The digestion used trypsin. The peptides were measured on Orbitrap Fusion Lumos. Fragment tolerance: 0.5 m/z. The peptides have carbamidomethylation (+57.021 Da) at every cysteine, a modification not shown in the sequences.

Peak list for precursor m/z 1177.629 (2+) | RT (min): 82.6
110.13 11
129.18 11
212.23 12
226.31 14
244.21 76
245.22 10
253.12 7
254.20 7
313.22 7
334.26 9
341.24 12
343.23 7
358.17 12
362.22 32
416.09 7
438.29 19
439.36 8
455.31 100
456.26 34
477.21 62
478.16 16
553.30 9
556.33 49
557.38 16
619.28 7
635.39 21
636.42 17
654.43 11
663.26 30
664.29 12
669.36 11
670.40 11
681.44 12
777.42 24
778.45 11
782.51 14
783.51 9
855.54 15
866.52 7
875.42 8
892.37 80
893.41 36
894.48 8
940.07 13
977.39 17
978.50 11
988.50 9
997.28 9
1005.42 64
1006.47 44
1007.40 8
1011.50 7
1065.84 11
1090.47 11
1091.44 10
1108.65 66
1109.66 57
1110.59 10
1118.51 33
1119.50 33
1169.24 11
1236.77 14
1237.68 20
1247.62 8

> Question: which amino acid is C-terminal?
Residue: lysine (K).

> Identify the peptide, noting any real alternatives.
  [Gln->pyro-Glu]-QIHDWNDLIKPGVSVITPNPK	99%

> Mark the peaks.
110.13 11 imm(H)
129.18 11 y1-H2O
212.23 12 ?
226.31 14 ?
244.21 76 y2
245.22 10 ?
253.12 7 ?
254.20 7 ?
313.22 7 ?
334.26 9 a3
341.24 12 y3-NH3
343.23 7 ?
358.17 12 y3
362.22 32 b3
416.09 7 ?
438.29 19 y4-NH3
439.36 8 ?
455.31 100 y4
456.26 34 y4 13C
477.21 62 b4
478.16 16 b4 13C
553.30 9 ?
556.33 49 y5
557.38 16 y5 13C
619.28 7 ?
635.39 21 a5
636.42 17 ?
654.43 11 ?
663.26 30 b5
664.29 12 b5 13C
669.36 11 y6
670.40 11 ?
681.44 12 ?
777.42 24 b6
778.45 11 b6 13C
782.51 14 ?
783.51 9 ?
855.54 15 y8
866.52 7 ?
875.42 8 b7-NH3
892.37 80 b7
893.41 36 b7 13C
894.48 8 ?
940.07 13 ?
977.39 17 a8
978.50 11 ?
988.50 9 b8-NH3
997.28 9 y18^2
1005.42 64 b8
1006.47 44 b8 13C
1007.40 8 ?
1011.50 7 y10
1065.84 11 y19^2
1090.47 11 a9
1091.44 10 ?
1108.65 66 y11
1109.66 57 y11 13C
1110.59 10 ?
1118.51 33 b9
1119.50 33 ?
1169.24 11 ?
1236.77 14 y12
1237.68 20 ?
1247.62 8 ?